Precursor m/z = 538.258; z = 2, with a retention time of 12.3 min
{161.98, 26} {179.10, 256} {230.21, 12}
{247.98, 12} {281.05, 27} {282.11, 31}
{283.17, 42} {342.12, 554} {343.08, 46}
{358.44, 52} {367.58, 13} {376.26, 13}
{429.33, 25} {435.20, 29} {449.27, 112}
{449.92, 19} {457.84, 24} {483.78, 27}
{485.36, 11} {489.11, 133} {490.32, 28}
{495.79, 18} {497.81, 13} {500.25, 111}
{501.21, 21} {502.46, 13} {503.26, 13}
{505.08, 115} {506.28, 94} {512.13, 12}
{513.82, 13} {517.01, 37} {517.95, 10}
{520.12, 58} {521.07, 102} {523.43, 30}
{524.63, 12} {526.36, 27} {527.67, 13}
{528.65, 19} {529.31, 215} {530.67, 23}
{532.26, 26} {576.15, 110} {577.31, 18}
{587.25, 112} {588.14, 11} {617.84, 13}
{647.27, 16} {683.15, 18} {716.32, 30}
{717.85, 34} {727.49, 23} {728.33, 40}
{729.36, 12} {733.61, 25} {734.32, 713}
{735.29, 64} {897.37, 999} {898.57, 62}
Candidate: [TMT6plex]-QAASFYC[Carbamidomethyl]
Chance of being right: 0.99
PTMs: a TMT 6/10/11-plex tag on the N-terminus and carbamidomethylation on C7
Molecular formula: C45[13C]4H71N10[15N]O14S
Bonds covered: 5 of 6
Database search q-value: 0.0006
From protein: 4-hydroxyphenylpyruvate dioxygenase (Hpd, P49429)
Species: Mus musculus
Neutral mass: 1074.501 Da
Residues whose order the peaks leave open: Q1-A2
Marked peaks:
{161.98, 26} [y1-NH3] {179.10, 256} [y1] {230.21, 12} [?]
{247.98, 12} [?] {281.05, 27} [?] {282.11, 31} [?]
{283.17, 42} [?] {342.12, 554} [y2] {343.08, 46} [?]
{358.44, 52} [?] {367.58, 13} [?] {376.26, 13} [?]
{429.33, 25} [b2] {435.20, 29} [?] {449.27, 112} [?]
{449.92, 19} [?] {457.84, 24} [?] {483.78, 27} [?]
{485.36, 11} [?] {489.11, 133} [y3] {490.32, 28} [?]
{495.79, 18} [?] {497.81, 13} [?] {500.25, 111} [b3]
{501.21, 21} [b3 M+1] {502.46, 13} [?] {503.26, 13} [?]
{505.08, 115} [?] {506.28, 94} [?] {512.13, 12} [?]
{513.82, 13} [?] {517.01, 37} [?] {517.95, 10} [?]
{520.12, 58} [?] {521.07, 102} [?] {523.43, 30} [?]
{524.63, 12} [?] {526.36, 27} [?] {527.67, 13} [?]
{528.65, 19} [?] {529.31, 215} [parent-H2O(2+)] {530.67, 23} [?]
{532.26, 26} [?] {576.15, 110} [y4] {577.31, 18} [y4 M+1]
{587.25, 112} [b4] {588.14, 11} [b4 M+1] {617.84, 13} [?]
{647.27, 16} [?] {683.15, 18} [?] {716.32, 30} [b5-H2O]
{717.85, 34} [?] {727.49, 23} [?] {728.33, 40} [?]
{729.36, 12} [?] {733.61, 25} [?] {734.32, 713} [b5]
{735.29, 64} [b5 M+1] {897.37, 999} [b6] {898.57, 62} [?]

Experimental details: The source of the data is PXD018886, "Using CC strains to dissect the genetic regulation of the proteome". The origin of the sample is Mus musculus. Recorded for this sample: material: liver; strain: Collaborative Cross inbred strains (mixed); mixed: 10 Collaborative Cross mice of both sexes plus pooled reference channel. Protease for the digest: trypsin. Peptides were fragmented with CID and the spectra were recorded on Orbitrap Fusion Lumos. Fragments were measured at unit resolution, so match them within 0.5 m/z.